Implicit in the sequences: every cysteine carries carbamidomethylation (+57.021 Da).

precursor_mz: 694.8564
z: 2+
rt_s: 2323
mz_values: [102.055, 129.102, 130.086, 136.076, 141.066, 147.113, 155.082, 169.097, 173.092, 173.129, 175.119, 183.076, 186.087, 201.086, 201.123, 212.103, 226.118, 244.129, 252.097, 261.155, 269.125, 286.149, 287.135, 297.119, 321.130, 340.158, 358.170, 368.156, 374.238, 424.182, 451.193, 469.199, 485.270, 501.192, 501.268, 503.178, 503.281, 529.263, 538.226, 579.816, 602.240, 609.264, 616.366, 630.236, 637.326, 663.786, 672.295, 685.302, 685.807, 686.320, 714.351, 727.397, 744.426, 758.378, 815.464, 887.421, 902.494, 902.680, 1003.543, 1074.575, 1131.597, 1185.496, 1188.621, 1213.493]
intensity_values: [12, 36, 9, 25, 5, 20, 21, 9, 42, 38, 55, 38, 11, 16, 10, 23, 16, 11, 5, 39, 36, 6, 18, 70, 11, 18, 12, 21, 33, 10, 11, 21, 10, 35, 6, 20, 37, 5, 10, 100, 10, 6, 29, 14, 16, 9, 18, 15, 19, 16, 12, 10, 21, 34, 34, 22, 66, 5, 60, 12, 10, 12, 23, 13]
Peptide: EAGGATSAQIELNK
Probability: 99%
Modifications: none | Formula: C57H97N17O23 | Monoisotopic mass: 1387.6943 Da | Precursor error: +2.8 ppm | Backbone bonds with an ion: 12 of 13 | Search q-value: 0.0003
Matched peaks:
147.113,y_1
261.155,y_2
374.238,y_3
503.281,y_4
616.366,y_5
744.426,y_6
815.464,y_7
902.494,y_8
1003.543,y_9
1074.575,y_10
1131.597,y_11
1188.621,y_12
201.086,b_2
129.102,y_1-H2O
130.086,y_1-NH3
244.129,y_2-NH3
485.270,y_4-H2O
727.397,y_6-NH3
183.076,b_2-H2O
297.119,b_4-H2O
368.156,b_5-H2O
469.199,b_6-H2O
102.055,a_1
173.092,a_2
186.087,int. AGG
269.125,int. SAQ-H2O
287.135,int. SAQ

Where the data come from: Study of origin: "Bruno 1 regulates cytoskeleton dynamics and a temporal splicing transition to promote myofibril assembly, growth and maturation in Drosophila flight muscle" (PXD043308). The specimen is from Drosophila melanogaster. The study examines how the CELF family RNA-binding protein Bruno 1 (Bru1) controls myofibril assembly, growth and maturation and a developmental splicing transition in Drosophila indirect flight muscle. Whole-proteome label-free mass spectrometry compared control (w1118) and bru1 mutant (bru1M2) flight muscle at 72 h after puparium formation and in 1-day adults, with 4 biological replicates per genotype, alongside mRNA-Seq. The sample: material: flight muscle. Cleaved with trypsin. Which instrument and fragmentation? Q Exactive HF and HCD.